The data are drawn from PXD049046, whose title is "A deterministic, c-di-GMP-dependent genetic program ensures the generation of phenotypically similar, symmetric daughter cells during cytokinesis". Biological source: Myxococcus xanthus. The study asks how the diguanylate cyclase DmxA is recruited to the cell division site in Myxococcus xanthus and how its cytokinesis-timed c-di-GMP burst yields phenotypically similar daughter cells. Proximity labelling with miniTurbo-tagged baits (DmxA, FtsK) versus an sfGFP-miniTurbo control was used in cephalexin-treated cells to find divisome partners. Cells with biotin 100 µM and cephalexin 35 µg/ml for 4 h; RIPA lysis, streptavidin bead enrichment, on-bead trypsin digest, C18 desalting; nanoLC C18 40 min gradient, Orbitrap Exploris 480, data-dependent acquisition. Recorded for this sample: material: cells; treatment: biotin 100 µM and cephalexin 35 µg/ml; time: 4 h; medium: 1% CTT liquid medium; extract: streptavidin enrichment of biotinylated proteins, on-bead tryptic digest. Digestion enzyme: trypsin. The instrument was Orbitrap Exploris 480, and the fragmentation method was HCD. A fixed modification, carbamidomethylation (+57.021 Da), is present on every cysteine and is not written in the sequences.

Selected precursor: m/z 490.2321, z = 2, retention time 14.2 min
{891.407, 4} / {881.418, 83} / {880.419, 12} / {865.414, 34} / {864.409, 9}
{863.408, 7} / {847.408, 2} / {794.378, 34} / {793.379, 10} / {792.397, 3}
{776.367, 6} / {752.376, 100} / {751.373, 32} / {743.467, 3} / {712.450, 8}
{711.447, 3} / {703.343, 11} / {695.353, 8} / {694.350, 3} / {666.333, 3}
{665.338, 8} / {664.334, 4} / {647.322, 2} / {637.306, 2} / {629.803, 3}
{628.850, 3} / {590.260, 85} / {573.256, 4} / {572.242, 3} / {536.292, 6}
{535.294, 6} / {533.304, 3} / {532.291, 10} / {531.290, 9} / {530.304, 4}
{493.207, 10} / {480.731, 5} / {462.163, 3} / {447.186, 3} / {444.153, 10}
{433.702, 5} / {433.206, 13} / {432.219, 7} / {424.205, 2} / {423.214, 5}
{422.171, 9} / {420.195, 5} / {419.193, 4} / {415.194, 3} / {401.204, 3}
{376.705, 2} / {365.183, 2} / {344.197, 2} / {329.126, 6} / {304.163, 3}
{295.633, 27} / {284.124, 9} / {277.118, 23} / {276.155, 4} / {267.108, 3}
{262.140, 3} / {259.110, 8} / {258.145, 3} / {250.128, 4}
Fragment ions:
  262.140 y2 +DK
  422.171 y3 +C
  493.207 y4 +A
  590.260 y5 +P
  295.633 y5^2
  703.343 y6 +I
  277.118 b2 +EF
  259.110 b2-18
  329.126 internal PAC
  444.153 internal PACD
Proposed peptides:
- EFIPACDK: 0.99
Modified residues: only the fixed ones
Calculated monoisotopic mass: 978.4481 Da
Precursor mass error: +1.6 ppm
Backbone bonds with an ion: 5 of 7
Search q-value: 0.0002
Source protein: Elongation factor G 1 (fusA1, Q1D9P5)
Position in protein: 538-545
Taxon: Myxococcus xanthus
Residues the ladder does not order: E1-F2, D7-K8
Probable second peptide in the scan: LAEELGMSK, 2+, precursor 489.25. Ions: y3 365.183, y5 535.294, y6 664.334, y7 793.379, y8 864.409